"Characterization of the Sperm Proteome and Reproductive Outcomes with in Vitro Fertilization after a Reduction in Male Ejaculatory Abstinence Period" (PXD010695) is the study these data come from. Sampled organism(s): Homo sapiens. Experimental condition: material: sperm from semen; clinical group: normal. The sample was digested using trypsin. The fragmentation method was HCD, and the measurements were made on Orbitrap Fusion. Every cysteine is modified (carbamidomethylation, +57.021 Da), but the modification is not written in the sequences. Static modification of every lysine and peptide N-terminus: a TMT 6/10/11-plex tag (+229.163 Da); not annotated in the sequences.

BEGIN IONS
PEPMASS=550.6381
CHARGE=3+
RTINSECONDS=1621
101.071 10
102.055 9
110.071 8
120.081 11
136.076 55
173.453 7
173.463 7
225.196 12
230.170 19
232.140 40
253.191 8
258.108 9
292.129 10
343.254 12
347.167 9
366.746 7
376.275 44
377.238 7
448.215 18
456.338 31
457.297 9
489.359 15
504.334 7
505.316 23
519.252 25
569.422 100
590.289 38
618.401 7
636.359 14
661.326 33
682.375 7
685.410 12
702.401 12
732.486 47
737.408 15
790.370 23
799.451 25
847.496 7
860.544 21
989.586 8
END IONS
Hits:
#1 LILYQEAAATN[Deamidated]GR 0.99
Modified residues: deamidation on N11 | Molecular formula: C70[13C]4H121N18[15N]O23 | Matched intensity: 66% | Observed mass: 1648.892 Da | Order not fixed by the main ion series: G12-R13
Fragment matches:
| m/z | ion |
|---|---|
| 101.071 | imm Q |
| 102.055 | imm E |
| 136.076 | imm Y |
| 230.170 | whole tag |
| 232.140 | y2 |
| 258.108 | internal QE |
| 292.129 | internal YQ |
| 343.254 | b1 |
| 347.167 | y3 |
| 448.215 | y4 |
| 456.338 | b2 |
| 519.252 | y5 |
| 569.422 | b3 |
| 590.289 | y6 |
| 661.326 | y7 |
| 732.486 | b4 |
| 790.370 | y8 |
| 860.544 | b5 |
| 989.586 | b6 |